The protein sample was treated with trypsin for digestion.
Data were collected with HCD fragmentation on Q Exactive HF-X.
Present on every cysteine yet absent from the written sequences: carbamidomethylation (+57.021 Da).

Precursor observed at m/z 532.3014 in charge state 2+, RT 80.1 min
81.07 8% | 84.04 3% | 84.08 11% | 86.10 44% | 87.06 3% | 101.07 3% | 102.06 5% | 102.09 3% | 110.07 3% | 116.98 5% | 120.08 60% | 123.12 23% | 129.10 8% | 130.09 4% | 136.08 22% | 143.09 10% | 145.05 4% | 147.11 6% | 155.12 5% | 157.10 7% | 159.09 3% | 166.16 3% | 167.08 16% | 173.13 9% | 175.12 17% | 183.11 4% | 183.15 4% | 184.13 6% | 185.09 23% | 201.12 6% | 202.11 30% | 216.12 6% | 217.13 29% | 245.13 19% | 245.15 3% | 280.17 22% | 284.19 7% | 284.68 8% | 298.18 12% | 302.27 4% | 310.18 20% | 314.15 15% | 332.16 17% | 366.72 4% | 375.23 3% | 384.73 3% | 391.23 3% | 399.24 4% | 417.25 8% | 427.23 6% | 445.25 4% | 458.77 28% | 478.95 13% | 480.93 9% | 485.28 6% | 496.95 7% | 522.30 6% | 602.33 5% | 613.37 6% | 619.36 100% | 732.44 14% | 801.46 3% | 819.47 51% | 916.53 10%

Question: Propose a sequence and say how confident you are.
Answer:
#1 FPSLPFSLR (prob. 0.99)

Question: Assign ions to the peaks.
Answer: {"86.10": "imm. L/I", "120.08": "imm. F", "157.10": "int PS-28", "167.08": "int PS-18", "173.13": "int SL-28", "175.12": "y1", "183.11": "int SL-18", "185.09": "int PS", "201.12": "int SL", "217.13": "a2", "245.13": "b2", "280.17": "int PSL-18", "298.18": "int PSL", "310.18": "y5^2", "314.15": "b3-18", "332.16": "b3", "366.72": "y6^2", "375.23": "y3", "417.25": "a4", "427.23": "b4-18", "445.25": "b4", "458.77": "y8^2", "522.30": "y4", "602.33": "y5-17", "619.36": "y5", "732.44": "y6", "801.46": "y7-18", "819.47": "y7", "916.53": "y8"}

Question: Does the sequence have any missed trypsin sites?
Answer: There are none.